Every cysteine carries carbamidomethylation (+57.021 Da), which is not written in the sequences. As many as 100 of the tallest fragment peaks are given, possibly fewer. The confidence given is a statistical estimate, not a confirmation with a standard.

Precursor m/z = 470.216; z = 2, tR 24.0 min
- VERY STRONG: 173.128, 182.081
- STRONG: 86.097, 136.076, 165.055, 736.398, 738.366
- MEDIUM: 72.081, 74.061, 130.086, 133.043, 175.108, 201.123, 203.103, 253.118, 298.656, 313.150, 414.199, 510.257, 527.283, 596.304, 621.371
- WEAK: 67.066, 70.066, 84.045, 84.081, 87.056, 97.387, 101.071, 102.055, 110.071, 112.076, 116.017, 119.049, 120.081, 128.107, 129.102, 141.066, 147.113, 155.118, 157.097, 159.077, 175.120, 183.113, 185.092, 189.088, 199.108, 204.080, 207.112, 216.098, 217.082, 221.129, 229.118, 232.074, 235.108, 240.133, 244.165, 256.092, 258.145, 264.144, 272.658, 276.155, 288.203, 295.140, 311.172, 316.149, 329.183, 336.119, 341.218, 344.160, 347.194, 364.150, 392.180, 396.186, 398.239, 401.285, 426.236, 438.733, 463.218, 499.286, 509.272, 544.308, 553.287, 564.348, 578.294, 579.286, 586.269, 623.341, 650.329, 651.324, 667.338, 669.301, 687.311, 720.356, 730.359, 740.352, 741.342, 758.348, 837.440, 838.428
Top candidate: TPSQLCAY
Confidence in the match: secure
Elemental formula: C40H62N10O14S | Monoisotopic mass: 938.4168 Da | Bonds covered: 5 of 7 | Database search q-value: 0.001 | From protein: Peptidase S1 domain-containing protein (NEZAVI_LOCUS15962, A0A9P0HUC2) | Protein positions: 199-206 | Precursor neutral mass: 938.417 Da | Termini: one end was not made by the enzyme
Ion assignments: 70.066 = imm. P, 74.061 = a1, 84.045 = imm. Q-17, 86.097 = imm. L/I, 101.071 = imm. Q, 133.043 = imm. C(cam), 136.076 = imm. Y, 182.081 = y1, 199.108 = b2, 235.108 = y2-18, 253.118 = y2, 258.145 = a3, 295.140 = internal PSQ-18, 311.172 = internal SQL-18, 313.150 = internal PSQ, 329.183 = internal SQL, 396.186 = b4-18, 414.199 = b4, 426.236 = internal PSQL, 499.286 = a5, 509.272 = b5-18, 510.257 = b5-17, 527.283 = b5, 586.269 = internal PSQLC, 669.301 = b6-18, 687.311 = b6, 730.359 = a7, 758.348 = b7

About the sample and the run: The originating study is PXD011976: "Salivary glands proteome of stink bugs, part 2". Species: Nezara viridula. The digesting enzyme was trypsin. Instrument of acquisition: Q Exactive Plus.